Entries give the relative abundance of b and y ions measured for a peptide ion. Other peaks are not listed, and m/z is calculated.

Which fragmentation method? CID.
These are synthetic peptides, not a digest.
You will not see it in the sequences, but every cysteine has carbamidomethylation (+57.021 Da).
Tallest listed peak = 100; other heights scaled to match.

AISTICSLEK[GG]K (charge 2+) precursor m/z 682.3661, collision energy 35
272.160,2 "b3"; 373.208,6 "b4"; 389.251,20 "y2"; 439.724,2 "y6²⁺"; 486.292,7 "b5"; 496.266,7 "y7²⁺"; 518.293,17 "y3"; 546.790,9 "y8²⁺"
590.306,100 "y9²⁺"; 609.313,1 "b10²⁺"; 631.377,9 "y4"; 646.323,8 "b6"; 718.409,29 "y5"; 733.355,1 "b7"; 846.439,2 "b8"; 878.440,89 "y6"
975.482,5 "b9"; 991.524,19 "y7"; 1092.572,10 "y8"; 1179.604,22 "y9"; 1217.620,12 "b10"

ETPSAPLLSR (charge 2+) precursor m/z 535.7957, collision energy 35
175.119,1 "y1"; 231.098,2 "b2"; 262.151,7 "y2"; 375.235,2 "y3"; 420.751,100 "y8²⁺"; 486.219,2 "b5"; 585.372,47 "y5"; 656.409,3 "y6"
743.441,2 "y7"; 840.494,11 "y8"

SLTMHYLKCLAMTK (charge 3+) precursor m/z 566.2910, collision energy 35
201.123,3 "b2"; 302.171,1 "b3"; 362.180,2 "y6²⁺"; 379.201,1 "y3"; 426.228,1 "y7²⁺"; 450.238,3 "y4"; 482.770,2 "y8²⁺"; 624.317,1 "b10²⁺"
632.831,11 "y10²⁺"; 698.351,14 "y11²⁺"; 723.353,6 "y6"; 725.356,1 "b12²⁺"; 733.334,1 "b6"; 748.875,100 "y12²⁺"; 775.880,1 "b13²⁺"; 805.417,2 "y13²⁺"
846.418,4 "b7"; 851.448,1 "y7"

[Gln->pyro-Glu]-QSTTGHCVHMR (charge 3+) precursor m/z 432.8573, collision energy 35
153.583,2 "y2²⁺"; 175.119,8 "y1"; 199.071,2 "b2"; 222.113,5 "y3²⁺"; 271.647,3 "y4²⁺"; 298.127,1 "b6²⁺"; 300.119,7 "b3"; 306.159,15 "y2"
351.662,16 "y5²⁺"; 378.142,1 "b7²⁺"; 401.167,4 "b4"; 420.192,90 "y6²⁺"; 443.218,21 "y3"; 448.703,100 "y7²⁺"; 496.206,8 "b9²⁺"; 499.226,60 "y8²⁺"
542.287,8 "y4"; 549.750,11 "y9²⁺"; 593.266,1 "y10²⁺"; 595.247,3 "b6"; 702.317,19 "y5"; 755.278,2 "b7"; 854.346,3 "b8"

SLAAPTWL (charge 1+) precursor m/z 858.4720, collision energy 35
318.181,8 "y2"; 343.198,2 "b4"; 419.229,1 "y3"; 440.250,3 "b5"; 516.282,100 "y4"; 541.298,11 "b6"; 587.319,23 "y5"; 658.356,12 "y6"
727.377,51 "b7"; 771.440,16 "y7"